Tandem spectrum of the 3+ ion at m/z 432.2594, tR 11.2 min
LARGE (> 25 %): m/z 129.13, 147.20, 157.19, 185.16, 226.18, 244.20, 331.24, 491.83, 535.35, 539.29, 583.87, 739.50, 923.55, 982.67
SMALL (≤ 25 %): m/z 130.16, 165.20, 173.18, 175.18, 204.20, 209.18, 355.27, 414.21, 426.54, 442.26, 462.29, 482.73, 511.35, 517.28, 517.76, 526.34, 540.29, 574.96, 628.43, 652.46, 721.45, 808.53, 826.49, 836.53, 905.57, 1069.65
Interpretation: ALKLASHSRGVR [almost certain]
Modifications: none; Formula: C55H99N21O15; Calculated monoisotopic mass: 1293.7630 Da; Mass error: -5.1 ppm; Share of listed intensity explained: 35%; Bond coverage: 7 of 11
Labelled peaks: y1 175.18, y3 331.24, y4++ 244.20, y9 982.67, y9++ 491.83, b2 185.16, b7 721.45, b8 808.53, b10++ 511.35, a2 or b3++ 157.19, b9++ or y9-H2O++ 482.73

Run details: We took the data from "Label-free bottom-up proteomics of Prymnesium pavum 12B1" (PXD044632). The sample derives from Prymnesium parvum. The sample: strain: 12B1; material: lyophilized cell pellet; extract: tryptic peptides (urea/SDS lysate). Digested with trypsin. Spectra were acquired by HCD fragmentation; the instrument was Orbitrap Fusion. Low-resolution MS/MS; allow 0.5 m/z on fragment masses.